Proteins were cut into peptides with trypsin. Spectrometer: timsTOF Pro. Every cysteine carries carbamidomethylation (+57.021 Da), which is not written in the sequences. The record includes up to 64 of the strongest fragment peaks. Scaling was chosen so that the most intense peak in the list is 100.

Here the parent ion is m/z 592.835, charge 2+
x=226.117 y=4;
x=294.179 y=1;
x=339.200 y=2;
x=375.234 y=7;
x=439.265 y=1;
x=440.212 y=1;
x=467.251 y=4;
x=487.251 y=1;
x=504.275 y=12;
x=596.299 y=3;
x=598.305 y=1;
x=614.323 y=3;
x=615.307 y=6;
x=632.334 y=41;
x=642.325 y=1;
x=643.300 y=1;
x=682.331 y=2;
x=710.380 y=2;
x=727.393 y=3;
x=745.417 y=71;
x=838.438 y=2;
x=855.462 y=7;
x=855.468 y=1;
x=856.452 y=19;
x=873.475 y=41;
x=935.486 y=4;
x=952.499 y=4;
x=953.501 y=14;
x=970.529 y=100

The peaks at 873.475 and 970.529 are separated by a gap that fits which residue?
The observed gap, 97.054, agrees with the residue mass of proline (P), 97.053.

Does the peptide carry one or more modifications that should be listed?
The answer is no.

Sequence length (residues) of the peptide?
It contains 10 residues.

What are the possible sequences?
- TLPQIQESIR, very strong, 99%

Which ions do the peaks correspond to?
375.23 is y3, 504.28 is y4, 632.33 is y5, 745.42 is y6, 873.48 is y7, 970.53 is y8, 487.25 is y4-NH3, 614.32 is y5-H2O, 615.31 is y5-NH3, 855.47 is y7-H2O, 856.45 is y7-NH3, 953.50 is y8-NH3, 294.18 is b3-H2O, 226.12 is int(PQ), 339.20 is int(LPQ), 596.30 is int(PQIQE)

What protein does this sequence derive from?
Inter-alpha-trypsin inhibitor heavy chain H3 (LOC113055109, A0A6P6KX48, Carassius auratus), residues 413 to 422; it is shared, with other genes numbering 1.

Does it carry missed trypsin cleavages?
Missed sites: 0.

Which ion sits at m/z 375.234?
The ion at m/z 375.234 is y3, corresponding to the last 3 residues (SIR), charge 1+.

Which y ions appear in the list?
y3, y4, y5, y6, y7 and y8.